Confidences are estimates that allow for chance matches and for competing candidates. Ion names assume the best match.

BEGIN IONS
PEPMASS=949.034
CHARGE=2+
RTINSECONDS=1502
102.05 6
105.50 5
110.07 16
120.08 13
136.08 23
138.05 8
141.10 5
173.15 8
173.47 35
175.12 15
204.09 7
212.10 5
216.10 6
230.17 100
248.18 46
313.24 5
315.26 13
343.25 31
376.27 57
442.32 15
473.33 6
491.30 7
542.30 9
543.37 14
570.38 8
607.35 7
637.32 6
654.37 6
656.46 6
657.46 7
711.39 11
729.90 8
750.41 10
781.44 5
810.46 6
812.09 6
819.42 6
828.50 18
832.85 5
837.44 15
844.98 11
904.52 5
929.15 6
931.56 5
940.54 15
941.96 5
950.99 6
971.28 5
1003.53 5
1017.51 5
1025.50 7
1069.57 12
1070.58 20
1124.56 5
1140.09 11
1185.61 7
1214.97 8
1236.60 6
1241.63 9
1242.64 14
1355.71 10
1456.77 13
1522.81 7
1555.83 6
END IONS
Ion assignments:
Y immonium	136.08
intact tag	230.17
a_1	315.26
b_1	343.25
y_1	376.27
b_2	442.32
y_2	491.30
b_3	543.37
y_3	654.37
b_4	656.46
y_4	711.39
y_5	810.46
b_6	828.50
precursor-NH3^2	940.54
y_8	1069.57
y_10	1241.63
Sequences that fit:
  (+229.16)-IVTLGDGTTVGYDK(+229.16): almost certain, 99%
PTMs: a TMT 6/10/11-plex tag on the N-terminus and a TMT 6/10/11-plex tag on K14; Chemical formula: C79[13C]8H143N17[15N]2O27; Theoretical neutral mass: 1896.0610 Da; Protein match: UDP-galactopyranose mutase-like protein (CTHT_0002740, G0RZF1); Protein positions: 249-262; Residues whose order the peaks leave open: G5-D6, G7-T9

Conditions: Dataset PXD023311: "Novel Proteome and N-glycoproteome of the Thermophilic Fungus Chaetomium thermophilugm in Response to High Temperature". Organism(s): Thermochaetoides thermophila. Experimental condition: strain: CGMCC 3.17990; material: mycelium; medium: CCM medium; time: 3 days growth; temperature: 30, 50 and 55 °C mixed in one TMT set; fraction: 3. Protease for the digest: trypsin. Mass spectrometer Q Exactive Plus, fragmentation HCD.